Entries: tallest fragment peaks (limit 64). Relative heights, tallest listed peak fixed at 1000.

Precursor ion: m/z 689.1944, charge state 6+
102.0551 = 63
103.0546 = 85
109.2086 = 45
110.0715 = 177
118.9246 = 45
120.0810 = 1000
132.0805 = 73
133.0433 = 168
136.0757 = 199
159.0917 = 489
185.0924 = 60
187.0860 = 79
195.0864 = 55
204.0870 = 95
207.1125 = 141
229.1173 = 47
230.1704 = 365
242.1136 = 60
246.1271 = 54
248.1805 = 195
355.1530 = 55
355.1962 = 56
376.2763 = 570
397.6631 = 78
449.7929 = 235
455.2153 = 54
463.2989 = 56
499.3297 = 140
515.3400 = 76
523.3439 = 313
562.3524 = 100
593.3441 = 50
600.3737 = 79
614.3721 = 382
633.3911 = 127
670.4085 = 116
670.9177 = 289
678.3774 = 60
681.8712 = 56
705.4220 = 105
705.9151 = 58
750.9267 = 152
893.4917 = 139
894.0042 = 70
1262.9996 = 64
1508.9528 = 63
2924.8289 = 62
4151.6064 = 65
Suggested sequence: [TMT6plex]-VK[TMT6plex]PDVTELC[Carbamidomethyl]LDGWSFDATTLDEHGAMLFFK[TMT6plex]
Confidence: highly likely
Other possibilities: -
Chemical formula: C180[13C]12H292N39[15N]3O54S2 | Calculated mass: 4129.1149 Da | Precursor mass error: +1.9 ppm | Matched intensity: 66% | Neutral mass: 4129.123 Da
Annotated peaks:
102.0551 = 63 <E immonium>
103.0546 = 85 <?>
109.2086 = 45 <?>
110.0715 = 177 <H immonium>
118.9246 = 45 <?>
120.0810 = 1000 <F immonium>
132.0805 = 73 <?>
133.0433 = 168 <C(cam) immonium>
136.0757 = 199 <?>
159.0917 = 489 <W immonium>
185.0924 = 60 <?>
187.0860 = 79 <?>
195.0864 = 55 <internal-HG>
204.0870 = 95 <?>
207.1125 = 141 <?>
229.1173 = 47 <internal-LD>
230.1704 = 365 <tag ion>
242.1136 = 60 <?>
246.1271 = 54 <?>
248.1805 = 195 <?>
355.1530 = 55 <?>
355.1962 = 56 <?>
376.2763 = 570 <y1>
397.6631 = 78 <?>
449.7929 = 235 <b4^2>
455.2153 = 54 <?>
463.2989 = 56 <?>
499.3297 = 140 <b5^2>
515.3400 = 76 <?>
523.3439 = 313 <y2>
562.3524 = 100 <?>
593.3441 = 50 <?>
600.3737 = 79 <?>
614.3721 = 382 <b7^2>
633.3911 = 127 <?>
670.4085 = 116 <y3>
670.9177 = 289 <b8^2>
678.3774 = 60 <?>
681.8712 = 56 <?>
705.4220 = 105 <?>
705.9151 = 58 <?>
750.9267 = 152 <b9^2>
893.4917 = 139 <b12^2>
894.0042 = 70 <?>
1262.9996 = 64 <?>
1508.9528 = 63 <?>
2924.8289 = 62 <?>
4151.6064 = 65 <?>

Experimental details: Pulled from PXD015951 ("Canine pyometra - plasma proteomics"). Source species: Canis lupus familiaris. Sample details: material: blood plasma. Proteins were proteolysed with trypsin. The measurements were made on Q Exactive Plus.